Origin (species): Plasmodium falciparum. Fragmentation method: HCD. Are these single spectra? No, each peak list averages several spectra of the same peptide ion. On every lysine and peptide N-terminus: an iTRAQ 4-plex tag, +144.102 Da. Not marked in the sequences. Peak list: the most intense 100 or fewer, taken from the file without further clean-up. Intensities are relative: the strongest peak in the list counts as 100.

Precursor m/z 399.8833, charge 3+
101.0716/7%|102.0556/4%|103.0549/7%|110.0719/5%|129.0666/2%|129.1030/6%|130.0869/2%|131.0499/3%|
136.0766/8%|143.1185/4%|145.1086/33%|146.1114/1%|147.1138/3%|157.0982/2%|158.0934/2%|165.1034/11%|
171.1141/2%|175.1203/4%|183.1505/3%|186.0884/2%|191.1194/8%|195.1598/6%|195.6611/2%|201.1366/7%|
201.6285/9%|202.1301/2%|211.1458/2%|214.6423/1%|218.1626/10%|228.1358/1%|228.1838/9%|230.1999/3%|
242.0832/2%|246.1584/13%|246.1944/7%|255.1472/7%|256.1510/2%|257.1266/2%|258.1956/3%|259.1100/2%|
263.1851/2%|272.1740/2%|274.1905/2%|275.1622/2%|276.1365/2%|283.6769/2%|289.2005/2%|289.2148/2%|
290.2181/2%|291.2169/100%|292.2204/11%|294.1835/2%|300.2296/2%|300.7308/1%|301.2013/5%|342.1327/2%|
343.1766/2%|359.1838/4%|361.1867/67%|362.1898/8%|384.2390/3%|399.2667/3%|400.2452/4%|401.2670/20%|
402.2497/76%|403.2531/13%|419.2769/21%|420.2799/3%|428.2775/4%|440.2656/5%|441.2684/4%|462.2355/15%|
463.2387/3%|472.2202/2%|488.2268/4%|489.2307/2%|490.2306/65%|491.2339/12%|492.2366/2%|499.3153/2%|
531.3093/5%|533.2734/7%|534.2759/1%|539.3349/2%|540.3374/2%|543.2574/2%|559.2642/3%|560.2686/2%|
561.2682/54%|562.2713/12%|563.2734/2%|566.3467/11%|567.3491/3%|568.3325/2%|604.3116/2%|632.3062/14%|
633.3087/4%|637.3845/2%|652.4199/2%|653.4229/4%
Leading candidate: TDEAAFQK
Assignment confidence: almost certain
Alternatives: none
Modifications: only the fixed ones
Molecular formula: C47[13C]6H84N12[15N]2O17
Explained intensity: 75%
Bonds covered: 7 of 7
Labelled peaks: 101.0716 imm. Q, 102.0556 imm. E, 145.1086 cleaved tag, 146.1114 cleaved tag M+1, 201.6285 y2-NH3++, 202.1301 y2-NH3++ M+1, 218.1626 a1+, 246.1584 b1+, 274.1905 y1-NH3+, 275.1622 y3-NH3++, 276.1365 int. FQ, 283.6769 y3++, 291.2169 y1+, 292.2204 y1+ M+1, 343.1766 b2-H2O+, 361.1867 b2+, 362.1898 b2+ M+1, 401.2670 y2-H2O+, 402.2497 y2-NH3+, 403.2531 y2-NH3+ M+1, 419.2769 y2+, 420.2799 y2+ M+1, 462.2355 a3+, 463.2387 a3+ M+1, 472.2202 b3-H2O+, 490.2306 b3+, 491.2339 b3+ M+1, 492.2366 b3+ M+2, 533.2734 a4+, 534.2759 a4+ M+1, 543.2574 b4-H2O+, 561.2682 b4+, 562.2713 b4+ M+1, 563.2734 b4+ M+2, 566.3467 y3+, 567.3491 y3+ M+1, 604.3116 a5+, 632.3062 b5+, 633.3087 b5+ M+1, 637.3845 y4+